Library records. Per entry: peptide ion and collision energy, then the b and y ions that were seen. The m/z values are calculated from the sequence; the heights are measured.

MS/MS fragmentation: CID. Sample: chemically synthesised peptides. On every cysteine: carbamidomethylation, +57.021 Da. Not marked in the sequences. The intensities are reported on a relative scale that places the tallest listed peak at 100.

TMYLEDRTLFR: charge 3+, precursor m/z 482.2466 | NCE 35
1. 175.12   1 [y1]
2. 218.14   1 [y3 2+]
3. 233.10   7 [b2]
4. 322.19   1 [y2]
5. 346.71   1 [y5 2+]
6. 396.16   2 [b3]
7. 404.23   3 [y6 2+]
8. 435.27   1 [y3]
9. 455.21   1 [b7 2+]
10. 468.75   2 [y7 2+]
11. 505.73   1 [b8 2+]
12. 509.24   1 [b4]
13. 525.29   8 [y8 2+]
14. 536.32   1 [y4]
15. 562.28   1 [b9 2+]
16. 606.82   100 [y9 2+]
17. 635.81   1 [b10 2+]
18. 638.29   1 [b5]
19. 672.34   3 [y10 2+]
20. 692.42   1 [y5]
21. 753.31   1 [b6]
22. 807.45   1 [y6]
23. 909.41   1 [b7]

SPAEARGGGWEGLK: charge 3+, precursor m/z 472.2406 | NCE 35
1. 147.11   1 [y1]
2. 159.11   1 [y3 2+]
3. 185.09   5 [b2]
4. 256.13   2 [b3]
5. 260.20   1 [y2]
6. 306.66   1 [b6 2+]
7. 317.22   3 [y3]
8. 335.17   1 [b7 2+]
9. 345.18   1 [y6 2+]
10. 385.17   3 [b4]
11. 392.19   1 [b9 2+]
12. 402.21   1 [y8 2+]
13. 446.26   1 [y4]
14. 456.21   1 [b5]
15. 480.26   1 [y9 2+]
16. 485.23   1 [b10 2+]
17. 515.78   13 [y10 2+]
18. 549.75   2 [b11 2+]
19. 578.26   1 [b12 2+]
20. 580.30   16 [y11 2+]
21. 612.31   1 [b6]
22. 615.81   100 [y12 2+]
23. 632.34   1 [y5]
24. 634.80   1 [b13 2+]
25. 664.34   8 [y13 2+]
26. 669.33   1 [b7]
27. 689.36   1 [y6]
28. 726.35   1 [b8]
29. 746.38   1 [y7]
30. 783.37   1 [b9]
31. 803.40   1 [y8]
32. 969.45   1 [b10]
33. 1098.50   1 [b11]
34. 1155.52   1 [b12]

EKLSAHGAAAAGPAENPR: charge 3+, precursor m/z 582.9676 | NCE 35
1. 175.12   1 [y1]
2. 186.12   1 [b3 2+]
3. 258.13   2 [y4 2+]
4. 258.14   2 [b2]
5. 265.15   1 [b5 2+]
6. 272.17   6 [y2]
7. 293.65   2 [y5 2+]
8. 333.68   3 [b6 2+]
9. 342.18   100 [y6 2+]
10. 362.19   3 [b7 2+]
11. 370.69   45 [y7 2+]
12. 371.23   45 [b3]
13. 386.21   18 [y3]
14. 397.71   3 [b8 2+]
15. 406.21   10 [y8 2+]
16. 433.23   6 [b9 2+]
17. 441.73   7 [y9 2+]
18. 468.75   17 [b10 2+]
19. 477.24   5 [y10 2+]
20. 504.27   68 [b11 2+]
21. 515.26   41 [y4]
22. 529.30   4 [b5]
23. 532.78   98 [b12 2+]
24. 541.27   8 [y12 2+]
25. 586.29   7 [y5]
26. 609.80   6 [y13 2+]
27. 616.82   7 [b14 2+]
28. 645.32   3 [y14 2+]
29. 666.36   3 [b6]
30. 681.34   9 [b15 2+]
31. 683.35   98 [y6]
32. 688.84   6 [y15 2+]
33. 723.38   5 [b7]
34. 738.37   5 [b16 2+]
35. 740.37   90 [y7]
36. 745.38   36 [y16 2+]
37. 786.89   2 [b17 2+]
38. 794.42   3 [b8]
39. 809.43   1 [y17 2+]
40. 811.41   29 [y8]
41. 865.45   3 [b9]
42. 882.44   11 [y9]
43. 936.49   5 [b10]
44. 953.48   4 [y10]
45. 1007.53   13 [b11]
46. 1064.55   19 [b12]
47. 1081.54   1 [y12]
48. 1218.60   1 [y13]
49. 1289.63   1 [y14]